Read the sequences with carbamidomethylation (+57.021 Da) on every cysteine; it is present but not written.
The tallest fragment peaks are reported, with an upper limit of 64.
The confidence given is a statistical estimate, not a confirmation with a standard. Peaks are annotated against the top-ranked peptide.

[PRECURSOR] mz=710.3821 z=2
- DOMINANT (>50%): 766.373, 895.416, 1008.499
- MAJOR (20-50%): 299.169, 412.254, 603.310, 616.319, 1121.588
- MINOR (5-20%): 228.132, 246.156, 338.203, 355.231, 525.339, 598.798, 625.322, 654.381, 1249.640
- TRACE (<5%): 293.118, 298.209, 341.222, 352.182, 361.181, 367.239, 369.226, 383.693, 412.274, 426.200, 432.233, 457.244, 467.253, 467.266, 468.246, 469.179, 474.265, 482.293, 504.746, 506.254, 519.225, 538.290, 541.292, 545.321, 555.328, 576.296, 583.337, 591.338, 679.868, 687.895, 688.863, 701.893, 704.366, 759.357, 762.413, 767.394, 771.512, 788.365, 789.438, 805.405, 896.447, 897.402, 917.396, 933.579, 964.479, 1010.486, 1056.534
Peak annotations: 246.156 (y2 +AR) | 361.181 (y3 +D) | 474.265 (y4 +L) | 603.310 (y5 +E) | 766.373 (y6 +Y) | 383.693 (y6++) | 895.416 (y7 +E) | 1008.499 (y8 +L) | 504.746 (y8++) | 1121.588 (y9 +I) | 1249.640 (y10 +Q) | 625.322 (y10++) | 299.169 (b3 +AVQ) | 412.254 (b4 +I) | 525.339 (b5 +L) | 654.381 (b6 +E) | 457.244 (y4-NH3) | 616.319 (y10-H2O++) | 228.132 (internal-VQ) | 355.231 (internal-QIL)
Top candidate: AVQILEYELDAR (almost certain, 99%)
Modifications: none
Calculated mass: 1418.7405 Da
Mass error: +6.4 ppm
Bonds covered: 9 of 11

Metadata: The study covers Pichia kudriavzevii and Pichia kluyveri. Sample details: material: cells from culture; treatment: mono-culture. Protein cleavage by trypsin. Data were collected on timsTOF Pro.